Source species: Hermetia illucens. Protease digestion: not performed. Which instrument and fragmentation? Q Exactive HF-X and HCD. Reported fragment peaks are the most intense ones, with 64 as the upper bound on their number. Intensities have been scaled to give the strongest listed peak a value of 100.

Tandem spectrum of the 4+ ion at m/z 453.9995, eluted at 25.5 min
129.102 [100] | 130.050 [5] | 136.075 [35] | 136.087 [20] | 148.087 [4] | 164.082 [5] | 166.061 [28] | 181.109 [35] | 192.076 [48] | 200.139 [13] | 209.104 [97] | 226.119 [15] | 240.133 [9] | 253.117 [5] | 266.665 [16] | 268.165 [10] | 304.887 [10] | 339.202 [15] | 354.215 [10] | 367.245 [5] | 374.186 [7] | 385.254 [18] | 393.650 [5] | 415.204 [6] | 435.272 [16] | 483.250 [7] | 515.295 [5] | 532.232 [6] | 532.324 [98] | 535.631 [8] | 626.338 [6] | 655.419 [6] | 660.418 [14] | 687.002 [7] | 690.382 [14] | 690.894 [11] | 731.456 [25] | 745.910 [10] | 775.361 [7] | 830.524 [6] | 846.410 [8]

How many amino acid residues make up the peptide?
15 residues long.

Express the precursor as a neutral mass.
Applying (m/z − 1.00728) × 4 yields 1811.969 Da.

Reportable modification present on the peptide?
The answer is no.

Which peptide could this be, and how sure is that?
- AHPQKEEYVAKPLRF - 99%

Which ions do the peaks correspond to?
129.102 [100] [unknown] | 130.050 [5] [unknown] | 136.075 [35] [Y immonium] | 136.087 [20] [unknown] | 148.087 [4] [unknown] | 164.082 [5] [unknown] | 166.061 [28] [unknown] | 181.109 [35] [a2] | 192.076 [48] [unknown] | 200.139 [13] [AK internal] | 209.104 [97] [b2] | 226.119 [15] [PQ internal] | 240.133 [9] [unknown] | 253.117 [5] [unknown] | 266.665 [16] [y4(2+)] | 268.165 [10] [unknown] | 304.887 [10] [unknown] | 339.202 [15] [unknown] | 354.215 [10] [PQK internal] | 367.245 [5] [PLR internal] | 374.186 [7] [unknown] | 385.254 [18] [unknown] | 393.650 [5] [unknown] | 415.204 [6] [unknown] | 435.272 [16] [y3] | 483.250 [7] [unknown] | 515.295 [5] [y4-NH3] | 532.232 [6] [unknown] | 532.324 [98] [y4] | 535.631 [8] [y13(3+)] | 626.338 [6] [y10(2+)] | 655.419 [6] [unknown] | 660.418 [14] [y5] | 687.002 [7] [unknown] | 690.382 [14] [y11(2+)] | 690.894 [11] [unknown] | 731.456 [25] [y6] | 745.910 [10] [y12-NH3(2+)] | 775.361 [7] [PQKEEY internal] | 830.524 [6] [y7] | 846.410 [8] [unknown]

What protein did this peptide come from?
Pupal cuticle protein Edg-78E (HERILL_LOCUS13156, A0A7R8V1D0), residues 117 to 131.